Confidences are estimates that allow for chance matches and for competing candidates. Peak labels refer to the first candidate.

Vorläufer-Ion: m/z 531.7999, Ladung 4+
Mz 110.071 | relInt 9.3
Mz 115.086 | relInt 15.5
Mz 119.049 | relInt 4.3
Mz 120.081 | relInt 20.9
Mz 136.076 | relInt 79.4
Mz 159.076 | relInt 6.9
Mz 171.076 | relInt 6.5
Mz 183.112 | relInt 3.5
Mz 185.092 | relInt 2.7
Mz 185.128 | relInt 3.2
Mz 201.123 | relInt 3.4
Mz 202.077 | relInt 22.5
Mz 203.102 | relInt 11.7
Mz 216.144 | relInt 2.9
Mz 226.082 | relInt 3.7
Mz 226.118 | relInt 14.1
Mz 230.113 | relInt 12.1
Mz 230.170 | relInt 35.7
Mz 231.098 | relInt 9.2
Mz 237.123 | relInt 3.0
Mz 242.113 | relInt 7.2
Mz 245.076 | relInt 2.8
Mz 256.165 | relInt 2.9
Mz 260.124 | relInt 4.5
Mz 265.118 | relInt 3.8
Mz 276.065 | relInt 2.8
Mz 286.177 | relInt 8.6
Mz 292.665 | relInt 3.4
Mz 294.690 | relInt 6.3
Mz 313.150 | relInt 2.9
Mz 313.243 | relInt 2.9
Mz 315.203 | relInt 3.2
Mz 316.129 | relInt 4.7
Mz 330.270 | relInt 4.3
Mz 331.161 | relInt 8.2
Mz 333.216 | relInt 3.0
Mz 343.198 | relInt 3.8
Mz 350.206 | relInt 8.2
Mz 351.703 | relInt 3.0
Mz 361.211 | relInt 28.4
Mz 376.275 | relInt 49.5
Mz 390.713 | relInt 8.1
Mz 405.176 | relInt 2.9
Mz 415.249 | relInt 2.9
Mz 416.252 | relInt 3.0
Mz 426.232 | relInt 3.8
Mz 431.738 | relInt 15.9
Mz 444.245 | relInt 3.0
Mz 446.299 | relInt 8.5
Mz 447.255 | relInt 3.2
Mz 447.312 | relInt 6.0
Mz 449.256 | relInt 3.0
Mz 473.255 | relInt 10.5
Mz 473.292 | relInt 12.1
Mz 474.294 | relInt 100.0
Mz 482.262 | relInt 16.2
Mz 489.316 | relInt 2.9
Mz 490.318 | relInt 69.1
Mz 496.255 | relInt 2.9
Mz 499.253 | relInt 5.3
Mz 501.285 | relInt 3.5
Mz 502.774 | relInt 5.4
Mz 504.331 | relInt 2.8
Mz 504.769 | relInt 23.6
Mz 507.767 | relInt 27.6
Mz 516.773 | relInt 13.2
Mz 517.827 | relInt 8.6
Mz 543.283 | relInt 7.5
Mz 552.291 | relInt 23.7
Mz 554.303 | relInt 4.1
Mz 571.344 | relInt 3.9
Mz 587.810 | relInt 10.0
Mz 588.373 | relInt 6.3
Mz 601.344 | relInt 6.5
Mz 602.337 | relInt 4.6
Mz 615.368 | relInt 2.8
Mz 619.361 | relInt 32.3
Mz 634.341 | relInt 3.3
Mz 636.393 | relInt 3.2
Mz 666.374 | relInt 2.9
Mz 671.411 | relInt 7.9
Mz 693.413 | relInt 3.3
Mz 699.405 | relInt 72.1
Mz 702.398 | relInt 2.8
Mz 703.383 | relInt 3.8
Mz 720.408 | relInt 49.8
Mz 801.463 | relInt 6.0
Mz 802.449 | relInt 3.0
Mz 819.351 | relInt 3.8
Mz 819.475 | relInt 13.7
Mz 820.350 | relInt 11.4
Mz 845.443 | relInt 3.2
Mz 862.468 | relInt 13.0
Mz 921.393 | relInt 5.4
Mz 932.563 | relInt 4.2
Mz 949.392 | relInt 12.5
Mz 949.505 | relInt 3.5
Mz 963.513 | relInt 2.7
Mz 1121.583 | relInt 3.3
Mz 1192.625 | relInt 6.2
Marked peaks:
* 376.275 = y1+
* 490.318 = y2+
* 619.361 = y3+
* 720.408 = y4+
* 819.475 = y5+
* 932.563 = y6+
* 361.211 = b1+
* 474.294 = b2+
* 571.344 = b3+
* 699.405 = b4+
* 862.468 = b5+
* 963.513 = b6+
* 1121.583 = b8+
* 1192.625 = b9+
* 473.292 = y2-NH3+
* 601.344 = y3-H2O+
* 602.337 = y3-NH3+
* 702.398 = y4-H2O+
* 703.383 = y4-NH3+
* 351.703 = y4-H2O++
* 801.463 = y5-H2O+
* 802.449 = y5-NH3+
* 845.443 = b5-NH3+
* 333.216 = a1+
* 446.299 = a2+
* 671.411 = a4+
* 159.076 = int(SA)
* 183.112 = int(VT-H2O)
* 185.128 = int(AL)
* 201.123 = int(VT)
* 203.102 = int(TE-CO)
* 226.118 = int(PQ)
* 230.113 = int(SAA)
* 231.098 = int(TE)
* 237.123 = int(YT-CO)
* 242.113 = int(TSA-H2O)
* 256.165 = int(AAL)
* 260.124 = int(TSA)
* 265.118 = int(YT)
* 331.161 = int(TSAA)
* 343.198 = int(SAAL)
* 136.076 = immonium Y
* 230.170 = tag ion
Best hit: [TMT6plex]-MIPQYTSAALVTENK[TMT6plex]
Conf.: secure
Mods: a TMT 6/10/11-plex tag on the N-terminus and a TMT 6/10/11-plex tag on K15; Monoisotopic mass: 2123.1702 Da; Explained intensity: 64%; Bond coverage: 13 of 14; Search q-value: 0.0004; Specificity: one end was not made by the enzyme

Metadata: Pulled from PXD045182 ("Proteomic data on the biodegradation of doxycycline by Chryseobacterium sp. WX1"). The biological source of the sample is Chryseobacterium sp. P567. Conditions of this sample: strain: WX1; material: cells; time: 24 h; medium: doxycycline degradation medium. Protease for the digest: trypsin. Instrument used: Orbitrap Exploris 480. Fragmentation used: HCD.